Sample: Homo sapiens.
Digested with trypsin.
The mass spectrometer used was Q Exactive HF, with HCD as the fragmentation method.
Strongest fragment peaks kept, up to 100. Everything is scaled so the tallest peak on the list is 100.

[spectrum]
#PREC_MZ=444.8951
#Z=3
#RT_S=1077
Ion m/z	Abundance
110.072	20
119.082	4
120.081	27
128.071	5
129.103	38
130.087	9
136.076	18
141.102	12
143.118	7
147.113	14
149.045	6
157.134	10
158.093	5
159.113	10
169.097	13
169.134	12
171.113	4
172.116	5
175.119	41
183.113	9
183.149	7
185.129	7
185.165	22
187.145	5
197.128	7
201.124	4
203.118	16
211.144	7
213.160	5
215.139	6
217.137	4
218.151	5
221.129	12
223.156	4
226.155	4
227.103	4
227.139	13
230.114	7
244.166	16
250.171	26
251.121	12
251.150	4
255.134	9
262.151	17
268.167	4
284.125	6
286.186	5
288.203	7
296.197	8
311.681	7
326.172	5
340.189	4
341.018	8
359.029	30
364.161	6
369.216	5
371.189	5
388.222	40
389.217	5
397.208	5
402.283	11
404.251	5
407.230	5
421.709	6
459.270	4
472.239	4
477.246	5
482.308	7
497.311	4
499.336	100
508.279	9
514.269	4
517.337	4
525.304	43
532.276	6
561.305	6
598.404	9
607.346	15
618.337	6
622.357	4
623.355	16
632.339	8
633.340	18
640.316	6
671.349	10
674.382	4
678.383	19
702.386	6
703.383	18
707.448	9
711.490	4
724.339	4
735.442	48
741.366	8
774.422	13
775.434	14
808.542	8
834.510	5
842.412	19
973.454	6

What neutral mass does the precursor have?
(m/z − 1.00728) × 3 = 1331.663 Da.

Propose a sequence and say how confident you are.
IVFMTTNHVDR - high

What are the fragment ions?
175.12 = y1, 389.22 = y3, 640.32 = y5, 741.37 = y6, 371.19 = y6++, 842.41 = y7, 421.71 = y7++, 973.45 = y8, 213.16 = b2, 158.09 = y1-NH3, 724.34 = y6-NH3, 185.17 = a2, 110.07 = H immonium, 120.08 = F immonium

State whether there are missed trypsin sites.
Count: 0.

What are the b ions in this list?
b2.